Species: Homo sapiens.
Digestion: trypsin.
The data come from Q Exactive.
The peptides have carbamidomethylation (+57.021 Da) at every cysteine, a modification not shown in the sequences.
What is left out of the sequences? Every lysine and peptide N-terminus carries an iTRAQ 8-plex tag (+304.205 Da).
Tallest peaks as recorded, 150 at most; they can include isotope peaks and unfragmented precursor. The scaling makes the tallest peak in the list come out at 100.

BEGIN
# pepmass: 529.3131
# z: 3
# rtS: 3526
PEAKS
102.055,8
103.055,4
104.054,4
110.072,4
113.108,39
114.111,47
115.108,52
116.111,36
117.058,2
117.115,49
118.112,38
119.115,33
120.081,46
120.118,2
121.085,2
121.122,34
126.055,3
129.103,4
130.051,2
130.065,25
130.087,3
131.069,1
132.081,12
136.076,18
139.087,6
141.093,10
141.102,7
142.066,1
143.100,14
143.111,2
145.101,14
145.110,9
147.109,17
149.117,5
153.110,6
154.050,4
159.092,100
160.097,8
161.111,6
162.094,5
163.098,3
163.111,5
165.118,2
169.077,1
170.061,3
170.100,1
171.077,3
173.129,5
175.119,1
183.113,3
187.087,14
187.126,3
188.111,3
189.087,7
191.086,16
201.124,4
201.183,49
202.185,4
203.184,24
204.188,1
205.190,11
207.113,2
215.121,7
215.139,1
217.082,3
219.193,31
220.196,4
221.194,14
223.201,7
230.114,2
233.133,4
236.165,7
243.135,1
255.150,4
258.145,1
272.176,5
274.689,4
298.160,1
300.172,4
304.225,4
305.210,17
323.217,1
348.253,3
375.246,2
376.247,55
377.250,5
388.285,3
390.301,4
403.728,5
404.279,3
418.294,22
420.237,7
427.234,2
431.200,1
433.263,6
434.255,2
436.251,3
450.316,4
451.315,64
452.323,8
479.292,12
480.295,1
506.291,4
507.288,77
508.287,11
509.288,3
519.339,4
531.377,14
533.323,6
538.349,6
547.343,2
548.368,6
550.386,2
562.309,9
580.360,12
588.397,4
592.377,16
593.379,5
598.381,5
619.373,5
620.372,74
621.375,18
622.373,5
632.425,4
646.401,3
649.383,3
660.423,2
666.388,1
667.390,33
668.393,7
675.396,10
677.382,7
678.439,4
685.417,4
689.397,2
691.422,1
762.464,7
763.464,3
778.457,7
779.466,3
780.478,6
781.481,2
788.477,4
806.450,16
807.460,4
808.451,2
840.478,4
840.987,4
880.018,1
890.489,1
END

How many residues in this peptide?
Peptide length = 8 residues.

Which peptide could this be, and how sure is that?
{"AMLWLSEK": "almost certain"}

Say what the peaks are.
102.055 → imm. E
104.054 → imm. M
113.108 → reporter ion
114.111 → reporter ion
115.108 → reporter ion
116.111 → reporter ion
117.115 → reporter ion
118.112 → reporter ion
119.115 → reporter ion
120.118 → reporter ion
121.122 → reporter ion
159.092 → imm. W
160.097 → imm. W isotope
173.129 → int(LS-CO)
183.113 → int(LS-H2O)
189.087 → int(SE-CO)
201.124 → int(LS)
217.082 → int(SE)
272.176 → int(LW-CO)
300.172 → int(LW)
305.210 → tag ion
348.253 → a1
376.247 → b1
377.250 → b1 isotope
451.315 → y1
452.323 → y1 isotope
479.292 → a2
480.295 → a2 isotope
507.288 → b2
508.287 → b2 isotope
509.288 → b2 2nd isotope
580.360 → y2
592.377 → a3
593.379 → a3 isotope
620.372 → b3
621.375 → b3 isotope
622.373 → b3 2nd isotope
649.383 → y3-H2O
667.390 → y3
668.393 → y3 isotope
762.464 → y4-H2O
763.464 → y4-H2O isotope
778.457 → a4
779.466 → a4 isotope
780.478 → y4
781.481 → y4 isotope
806.450 → b4
807.460 → b4 isotope

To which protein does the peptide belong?
ATP-dependent 6-phosphofructokinase, liver type (PFKL, P17858), residues 682 to 689.

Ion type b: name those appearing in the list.
b1, b2, b3 and b4.

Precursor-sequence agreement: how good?
Theoretical m/z = 529.3126, thus error = +1.0 ppm.